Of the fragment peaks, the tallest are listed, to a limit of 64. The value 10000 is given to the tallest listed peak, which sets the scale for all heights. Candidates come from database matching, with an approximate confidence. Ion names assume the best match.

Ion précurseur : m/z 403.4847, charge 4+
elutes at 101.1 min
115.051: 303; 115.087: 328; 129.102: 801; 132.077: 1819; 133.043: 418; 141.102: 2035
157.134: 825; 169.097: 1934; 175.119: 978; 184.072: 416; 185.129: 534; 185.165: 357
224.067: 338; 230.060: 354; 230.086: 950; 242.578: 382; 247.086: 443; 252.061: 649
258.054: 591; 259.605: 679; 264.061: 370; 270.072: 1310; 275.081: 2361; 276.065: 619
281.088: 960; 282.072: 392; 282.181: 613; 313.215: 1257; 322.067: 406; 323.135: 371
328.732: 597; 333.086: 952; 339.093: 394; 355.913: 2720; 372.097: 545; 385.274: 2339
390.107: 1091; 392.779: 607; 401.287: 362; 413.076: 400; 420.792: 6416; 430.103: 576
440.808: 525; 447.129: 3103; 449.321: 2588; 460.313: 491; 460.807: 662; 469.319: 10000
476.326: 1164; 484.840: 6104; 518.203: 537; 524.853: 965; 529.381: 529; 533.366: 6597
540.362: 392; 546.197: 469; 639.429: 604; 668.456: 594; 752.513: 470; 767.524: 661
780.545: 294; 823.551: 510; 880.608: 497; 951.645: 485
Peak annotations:
| m/z | ion |
|---|---|
| 529.381 | y4 |
| 392.779 | y6++ +VR |
| 449.321 | y7++ +L |
| 484.840 | y8++ +A |
| 533.366 | y9++ +P |
| 355.913 | y9+++ |
| 275.081 | b2 +NC[+57.0215] |
| 390.107 | b3 +D |
| 447.129 | b4 +G |
| 546.197 | b5 +V |
| 129.102 | y1-H2O |
| 668.456 | y5-NH3 |
| 767.524 | y6-NH3 |
| 880.608 | y7-NH3 |
| 440.808 | y7-NH3++ |
| 951.645 | y8-NH3 |
| 476.326 | y8-NH3++ |
| 524.853 | y9-NH3++ |
| 258.054 | b2-NH3 |
| 372.097 | b3-H2O |
| 430.103 | b4-NH3 |
| 247.086 | a2 |
| 518.203 | a5 |
| 141.102 | internal-PA-CO |
| 157.134 | internal-AL-CO |
| 169.097 | internal-PA |
| 185.129 | internal-AL |
| 276.065 | internal-C[+57.0215]D |
| 282.181 | internal-PAL |
| 333.086 | internal-C[+57.0215]DG |
| 133.043 | immonium C(cam) |
Possible sequences:
  NC[+57.0215]DGVPALVRLLRK (99%)
PTMs: carbamidomethylation on C2
Precursor error: +0.7 ppm
Explained intensity: 54%
Cleavages seen: 8 of 13
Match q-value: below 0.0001
Measured neutral mass: 1609.910 Da

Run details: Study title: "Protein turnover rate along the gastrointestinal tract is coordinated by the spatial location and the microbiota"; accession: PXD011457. The sample was prepared from Mus musculus. The sample: fraction: SAX fraction pH 11. The digesting enzyme was trypsin. Fragmentation was done with HCD.